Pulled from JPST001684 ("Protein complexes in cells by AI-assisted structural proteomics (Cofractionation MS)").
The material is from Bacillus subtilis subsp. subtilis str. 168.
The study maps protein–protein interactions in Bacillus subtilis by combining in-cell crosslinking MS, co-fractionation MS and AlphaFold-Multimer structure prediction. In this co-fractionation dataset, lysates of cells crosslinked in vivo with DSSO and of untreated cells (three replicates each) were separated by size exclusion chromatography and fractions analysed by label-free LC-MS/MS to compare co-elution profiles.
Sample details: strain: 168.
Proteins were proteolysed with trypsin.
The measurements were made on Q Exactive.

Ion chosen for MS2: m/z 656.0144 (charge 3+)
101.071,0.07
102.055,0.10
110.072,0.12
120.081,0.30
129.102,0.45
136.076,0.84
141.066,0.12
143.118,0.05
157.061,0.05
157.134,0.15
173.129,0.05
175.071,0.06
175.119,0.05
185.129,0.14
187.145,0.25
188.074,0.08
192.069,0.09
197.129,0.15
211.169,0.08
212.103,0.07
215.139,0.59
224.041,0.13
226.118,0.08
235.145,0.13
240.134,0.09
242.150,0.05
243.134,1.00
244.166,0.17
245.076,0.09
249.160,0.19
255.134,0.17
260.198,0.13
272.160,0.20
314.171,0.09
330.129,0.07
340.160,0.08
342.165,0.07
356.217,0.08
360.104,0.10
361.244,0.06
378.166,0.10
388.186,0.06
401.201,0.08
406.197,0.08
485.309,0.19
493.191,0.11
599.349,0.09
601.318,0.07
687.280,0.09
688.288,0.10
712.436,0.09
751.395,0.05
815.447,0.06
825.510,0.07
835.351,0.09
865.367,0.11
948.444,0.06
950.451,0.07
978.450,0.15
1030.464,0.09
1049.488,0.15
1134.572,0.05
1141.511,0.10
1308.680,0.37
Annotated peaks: 260.20 -> y2 | 485.31 -> y4 | 599.35 -> y5 | 712.44 -> y6 | 825.51 -> y7 | 865.37 -> b7 | 978.45 -> b8 | 1141.51 -> b9 | 129.10 -> y1-H2O | 102.06 -> a1 | 950.45 -> a8 | 101.07 -> immonium Q | 136.08 -> immonium Y
Candidates, best first:
1. EYREETGIYIINPQLK (confidence 0.90)
Elemental formula: C89H140N22O28; Share of listed intensity explained: 26%; Bond coverage: 7 of 15; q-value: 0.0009; Organism: Bacillus subtilis; Measured neutral mass: 1965.021 Da; Residues the ladder does not order: E1-G7, P13-Q14, L15-K16